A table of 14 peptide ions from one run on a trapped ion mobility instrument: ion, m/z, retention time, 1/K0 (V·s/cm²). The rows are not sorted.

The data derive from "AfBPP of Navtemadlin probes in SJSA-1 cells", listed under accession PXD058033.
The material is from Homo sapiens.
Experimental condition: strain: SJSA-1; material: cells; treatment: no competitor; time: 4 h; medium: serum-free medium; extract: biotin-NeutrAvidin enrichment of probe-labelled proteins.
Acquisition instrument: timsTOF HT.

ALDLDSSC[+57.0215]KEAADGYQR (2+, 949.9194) RT 7.7 min; 1/K0 = 1.159
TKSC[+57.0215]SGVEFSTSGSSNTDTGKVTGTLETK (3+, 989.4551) RT 8.0 min; 1/K0 = 1.092
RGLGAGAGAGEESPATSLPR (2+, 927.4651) RT 7.9 min; 1/K0 = 1.133
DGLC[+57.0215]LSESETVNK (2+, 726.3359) RT 8.4 min; 1/K0 = 1.038
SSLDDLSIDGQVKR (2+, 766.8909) RT 9.5 min; 1/K0 = 1.093
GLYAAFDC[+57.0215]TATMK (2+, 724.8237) RT 12.6 min; 1/K0 = 1.050
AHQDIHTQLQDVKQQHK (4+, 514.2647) RT 4.2 min; 1/K0 = 0.854
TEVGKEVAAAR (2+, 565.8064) RT 4.0 min; 1/K0 = 0.918
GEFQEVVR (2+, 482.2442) RT 7.8 min; 1/K0 = 0.859
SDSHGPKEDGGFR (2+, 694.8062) RT 3.0 min; 1/K0 = 0.939
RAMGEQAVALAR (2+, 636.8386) RT 6.9 min; 1/K0 = 1.006
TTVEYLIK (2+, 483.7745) RT 9.7 min; 1/K0 = 0.896
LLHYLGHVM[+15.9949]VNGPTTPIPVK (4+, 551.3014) RT 12.9 min; 1/K0 = 0.960
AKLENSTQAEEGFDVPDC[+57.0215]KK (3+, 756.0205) RT 7.4 min; 1/K0 = 1.041